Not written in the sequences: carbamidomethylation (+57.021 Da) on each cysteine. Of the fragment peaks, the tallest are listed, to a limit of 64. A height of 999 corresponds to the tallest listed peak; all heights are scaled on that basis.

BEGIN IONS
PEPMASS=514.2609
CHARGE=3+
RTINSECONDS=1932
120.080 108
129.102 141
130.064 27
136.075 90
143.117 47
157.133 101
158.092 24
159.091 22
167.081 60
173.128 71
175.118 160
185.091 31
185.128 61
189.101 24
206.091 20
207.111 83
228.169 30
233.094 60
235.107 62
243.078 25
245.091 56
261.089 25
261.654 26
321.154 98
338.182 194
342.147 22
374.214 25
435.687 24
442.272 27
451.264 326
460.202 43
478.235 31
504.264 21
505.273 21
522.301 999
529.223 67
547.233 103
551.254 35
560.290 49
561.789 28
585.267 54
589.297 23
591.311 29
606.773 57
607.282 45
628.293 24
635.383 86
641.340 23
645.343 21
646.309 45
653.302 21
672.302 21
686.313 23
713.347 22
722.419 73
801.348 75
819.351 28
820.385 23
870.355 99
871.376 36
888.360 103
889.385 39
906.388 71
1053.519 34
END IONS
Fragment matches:
175.118: y1 +R
338.182: y2 +Y
451.264: y3 +L
522.301: y4 +A
261.654: y4^2
635.383: y5 +I
722.419: y6 +S
1053.519: y9 +DTD
591.311: y10^2 +K
261.089: b2 +EM
819.351: b7
906.388: b8 +S
158.092: y1-NH3
321.154: y2-NH3
505.273: y4-NH3
243.078: b2-H2O
342.147: b3-H2O
585.267: b5-H2O
686.313: b6-H2O
801.348: b7-H2O
233.094: a2
157.133: int(IA-CO)
185.128: int(IA)
228.169: int(VK)
460.202: int(KDTD)
136.075: immonium Y
Interpretation: EMVKDTDSIALYR (confidence 99%)
Calculated monoisotopic mass: 1539.7603 Da; Error: +0.4 ppm; Intensity explained: 61%; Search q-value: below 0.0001; Protein's organism: Caenorhabditis elegans

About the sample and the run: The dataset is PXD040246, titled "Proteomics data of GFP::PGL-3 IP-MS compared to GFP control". Organism(s): Caenorhabditis elegans. Sample conditions: material: embryos; treatment: heat stress (26 °C); extract: GFP-Trap immunoprecipitation. Digestion: trypsin. Mass spectrometer: Orbitrap Exploris 480. Fragmentation method: HCD.